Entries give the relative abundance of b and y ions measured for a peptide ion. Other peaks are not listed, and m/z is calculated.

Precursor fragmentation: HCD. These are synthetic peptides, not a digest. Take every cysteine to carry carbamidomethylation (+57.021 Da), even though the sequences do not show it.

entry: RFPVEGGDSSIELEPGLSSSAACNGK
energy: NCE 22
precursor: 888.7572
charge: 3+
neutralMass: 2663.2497
mz: [204.1343,304.1768,318.1772,354.1607,429.7089,473.2249,478.2079,500.2980,516.7409,549.2449,573.2829,574.7719,620.2820,629.3406,637.8042,639.2932,686.3621,694.3463,695.8352,707.3141,743.3835,758.8676,760.3565,794.3461,807.3939,835.9047,858.4105,860.4146,881.3782,892.4467,935.9627,945.4424,979.4787,994.4622,1032.4745,1051.4836,1145.5586,1148.5365,1259.5793,1274.6012,1277.5791,1387.6852,1390.6631,1516.7278,1519.7057]
i: [14,25,29,22,10,8,43,35,20,56,32,999,48,47,327,55,21,271,24,65,9,484,35,97,27,37,24,12,208,60,30,19,9,36,48,45,95,780,9,149,84,58,24,301,26]
ann: ["y2","b2","y3","y7^2","b8^2","b9^2","y4","b4","b10^2","y5","b11^2","y12^2","y6","b5","b12^2","y13^2","b6","b13^2","y14^2","y7","b7","b14^2","y15^2","y8","b15^2","b16^2","b8","y17^2","y9","b17^2","b18^2","b9","b19^2","y10","b10","y11","b11","y12","b25^2","b12","y13","b13","y14","b14","y15"]

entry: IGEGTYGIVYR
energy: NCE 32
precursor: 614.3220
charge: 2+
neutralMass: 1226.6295
mz: [171.1128,175.1190,300.1554,338.1823,357.1768,385.7134,436.2372,437.2507,458.2245,464.7480,529.2693,550.3348,557.7800,607.3562,621.2878,678.3093,770.4196,791.3934,871.4672,890.4618,928.4887,1053.5251,1057.5312,1114.5527]
i: [495,181,121,226,38,25,7,401,18,3,3,157,3,970,8,16,746,5,276,2,787,3,249,999]
ann: ["b2","y1","b3","y2","b4","y6^2","y7^2","y3","b5","y8^2","y9^2","y4","y10^2","y5","b6","b7","y6","b8","y7","b9","y8","b10","y9","y10"]

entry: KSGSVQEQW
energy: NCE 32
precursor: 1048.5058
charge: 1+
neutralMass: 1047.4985
mz: [333.1557,459.2562,587.3148,716.3574,844.4159]
i: [288,519,632,999,921]
ann: ["y2","b5","b6","b7","b8"]

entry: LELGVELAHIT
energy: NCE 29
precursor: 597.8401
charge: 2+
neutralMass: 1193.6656
mz: [120.0655,233.1496,243.1339,356.2180,370.2085,391.7240,413.2395,441.2456,476.7767,481.7689,512.3079,538.3110,541.2980,554.3297,641.3505,683.3723,754.4345,782.4407,825.4716,839.4622,952.5462,962.5306,1075.6146,1081.5887]
i: [14,29,999,89,168,30,63,111,155,28,44,7,6,109,15,278,4,92,8,414,459,35,4,54]
ann: ["y1","y2","b2","b3","y3","y7^2","b4","y4","y9^2","b9^2","b5","b10^2","y10^2","y5","b6","y6","b7","y7","b8","y8","y9","b9","b10","y10"]

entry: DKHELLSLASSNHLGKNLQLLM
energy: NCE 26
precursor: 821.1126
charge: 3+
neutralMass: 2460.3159
mz: [150.0583,244.1292,263.1424,504.2797,504.2850,510.2307,623.3148,716.8626,736.3988,763.4114,773.4046,863.4694,865.9628,916.5284,920.0115,979.5264,1041.0748,1043.5557,1100.0977,1109.6042]
i: [485,473,629,430,430,287,562,616,617,283,720,569,315,545,417,360,471,606,705,999]
ann: ["y1","b2","y2","b9^2","y4","b4","b5","b13^2","b6","y14^2","b14^2","y16^2","b16^2","y8","y17^2","b18^2","y19^2","b19^2","b20^2","y20^2"]

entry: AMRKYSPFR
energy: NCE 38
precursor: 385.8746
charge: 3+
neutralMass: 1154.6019
mz: [175.1190,203.0849,210.1237,322.1874,325.6758,359.1860,369.1918,399.2189,419.2401,477.2694,487.2809,506.2722,542.7897,650.3443,669.3355,797.4304]
i: [999,31,137,357,50,151,17,20,649,77,258,333,129,24,110,61]
ann: ["y1","b2","y3^2","y2","b5^2","b3","b6^2","y6^2","y3","y7^2","b4","y4","y8^2","b5","y5","y6"]

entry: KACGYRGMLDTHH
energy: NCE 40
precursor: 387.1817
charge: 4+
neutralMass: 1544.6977
mz: [147.0715,156.0768,197.5953,200.1394,293.1357,360.1700,368.6816,394.1833,397.1923,417.1915,462.7126,509.2103,565.2640,593.7747,622.2944,736.3559,793.3774]
i: [38,999,63,22,74,73,62,64,114,26,22,68,20,10,9,11,68]
ann: ["y2^2","y1","y3^2","b2","y2","b3","b6^2","y3","b7^2","b4","b8^2","y4","y9^2","y10^2","y5","b6","b7"]

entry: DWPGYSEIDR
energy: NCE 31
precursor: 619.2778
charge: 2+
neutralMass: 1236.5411
mz: [175.1190,290.1459,302.1135,391.6876,403.2299,456.1878,468.7247,532.2725,561.7643,619.3046,782.3679,839.3893,936.4421]
i: [110,35,147,3,53,8,999,52,8,304,180,437,740]
ann: ["y1","y2","b2","y6^2","y3","b4","y8^2","y4","y9^2","y5","y6","y7","y8"]

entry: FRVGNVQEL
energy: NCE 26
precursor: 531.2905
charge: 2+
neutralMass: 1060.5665
mz: [132.1019,261.1445,304.1768,337.1927,389.2031,401.2219,460.2667,465.7432,574.3096,673.3780,801.4366,930.4792]
i: [633,132,125,136,96,177,73,270,284,643,999,436]
ann: ["y1","y2","b2","b6^2","y3","b7^2","b4","b8^2","b5","b6","b7","b8"]

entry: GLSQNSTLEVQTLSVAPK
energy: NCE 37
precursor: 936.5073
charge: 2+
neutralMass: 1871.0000
mz: [147.1128,171.1128,244.1656,258.1448,315.2027,414.2711,501.3031,614.3872,715.4349,843.4935,942.5618,1071.6045,1184.6885]
i: [290,176,999,187,551,160,355,115,139,141,131,92,123]
ann: ["y1","b2","y2","b3","y3","y4","y5","y6","y7","y8","y9","y10","y11"]

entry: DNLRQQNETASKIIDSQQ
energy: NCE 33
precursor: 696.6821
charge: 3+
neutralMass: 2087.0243
mz: [147.0764,230.0771,275.1350,314.1641,343.1612,362.1670,435.2148,477.1940,495.2667,499.2623,499.7361,550.2599,585.7785,590.2780,627.3209,667.3333,693.3420,703.3621,749.8840,755.3795,806.4261,831.4570,863.9396,869.4224,907.4556,918.4891,971.4849,989.5262,998.4650,1090.5739,1099.5127,1170.5498,1257.5818,1385.6768]
i: [999,205,38,18,27,27,54,16,8,102,94,41,19,14,79,5,29,9,161,137,65,13,53,81,26,28,32,23,78,15,40,99,78,6]
ann: ["y1","b2","y2","b5^2","b3","y3","b7^2","y4","y9^2","b4","b8^2","b9^2","b10^2","y5","b5","y12^2","b12^2","y6","b13^2","b6","b14^2","y7","b15^2","b7","b16^2","y8","b17^2","y9","b8","y10","b9","b10","b11","b12"]

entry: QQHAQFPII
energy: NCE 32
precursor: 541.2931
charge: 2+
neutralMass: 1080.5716
mz: [132.1019,245.1860,297.1432,342.2387,370.6774,394.1833,419.2037,593.2791,740.3475]
i: [262,100,154,188,187,82,270,284,999]
ann: ["y1","y2","b5^2","y3","b6^2","b3","b7^2","b5","b6"]

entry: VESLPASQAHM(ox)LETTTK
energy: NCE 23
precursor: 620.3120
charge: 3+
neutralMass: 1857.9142
mz: [147.1128,229.1183,248.1605,316.1503,429.2344,450.2558,524.2606,579.2985,588.2899,631.8059,667.3245,684.3563,715.8508,772.3929,815.9089,839.4179,880.4302,976.4768,1047.5139]
i: [9,287,3,107,44,8,3,3,3,19,28,26,999,80,822,4,117,12,5]
ann: ["y1","b2","y2","b3","b4","y4","y9^2","y5","y10^2","y11^2","y12^2","b7","y13^2","y14^2","y15^2","y7","y16^2","y8","y9"]

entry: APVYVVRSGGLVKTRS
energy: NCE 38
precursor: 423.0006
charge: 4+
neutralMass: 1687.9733
mz: [106.0499,169.0972,246.1505,262.1510,268.1656,295.6847,352.2267,354.2122,363.1987,387.2350,409.2481,420.2578,452.7642,474.6123,491.2936,507.6351,530.8147,580.3489,590.3621,629.8831,711.4148,760.4676,760.9490,817.4890,904.5211,1060.6222]
i: [41,145,45,59,20,58,10,8,530,24,21,23,36,150,696,23,59,491,223,987,999,23,175,63,162,10]
ann: ["y1","b2","y4^2","y2","b3","y5^2","y6^2","y10^3","y3","y11^3","y8^2","y12^3","y9^2","y13^3","y4","y14^3","y10^2","y11^2","y5","y12^2","y13^2","y7","y14^2","y8","y9","y10"]